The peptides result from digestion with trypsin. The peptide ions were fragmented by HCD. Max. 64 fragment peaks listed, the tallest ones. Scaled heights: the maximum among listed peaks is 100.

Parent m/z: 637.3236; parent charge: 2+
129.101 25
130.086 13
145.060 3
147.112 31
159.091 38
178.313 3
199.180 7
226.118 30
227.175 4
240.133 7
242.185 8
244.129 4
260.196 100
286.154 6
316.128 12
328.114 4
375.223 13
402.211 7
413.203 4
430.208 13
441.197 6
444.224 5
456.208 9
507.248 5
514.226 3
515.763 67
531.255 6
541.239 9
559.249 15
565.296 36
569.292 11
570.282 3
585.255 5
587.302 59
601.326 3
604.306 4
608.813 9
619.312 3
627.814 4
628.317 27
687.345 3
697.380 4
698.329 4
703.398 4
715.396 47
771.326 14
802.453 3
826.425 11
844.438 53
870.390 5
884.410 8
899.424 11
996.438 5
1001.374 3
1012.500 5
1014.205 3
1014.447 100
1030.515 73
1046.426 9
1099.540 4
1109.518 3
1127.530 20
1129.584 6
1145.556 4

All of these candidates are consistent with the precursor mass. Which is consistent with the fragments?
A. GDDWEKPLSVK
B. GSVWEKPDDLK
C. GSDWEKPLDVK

Answer: B

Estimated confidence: 99%
Ions assigned:
m/z 129.101: y1-H2O
m/z 130.086: y1-NH3
m/z 145.060: b2
m/z 147.112: y1
m/z 159.091: immonium W
m/z 226.118: b3-H2O
m/z 242.185: y2-H2O
m/z 244.129: b3
m/z 260.196: y2
m/z 286.154: int. VW
m/z 316.128: int. WE
m/z 328.114: int. PDD
m/z 375.223: y3
m/z 402.211: a4
m/z 430.208: b4
m/z 441.197: int. PDDL
m/z 444.224: int. WEK
m/z 456.208: int. KPDD
m/z 507.248: y8-NH3^2+
m/z 515.763: y8^2+
m/z 531.255: a5
m/z 541.239: b5-H2O
m/z 559.249: b5
m/z 565.296: y9^2+
m/z 569.292: y5-H2O
m/z 587.302: y5
m/z 608.813: y10^2+
m/z 628.317: p-H2O^2+
m/z 687.345: b6
m/z 697.380: y6-H2O
m/z 715.396: y6
m/z 826.425: y7-H2O
m/z 844.438: y7
m/z 899.424: b8
m/z 996.438: b9-H2O
m/z 1012.500: y8-H2O
m/z 1014.447: b9
m/z 1030.515: y8
m/z 1099.540: a10
m/z 1109.518: b10-H2O
m/z 1127.530: b10
m/z 1129.584: y9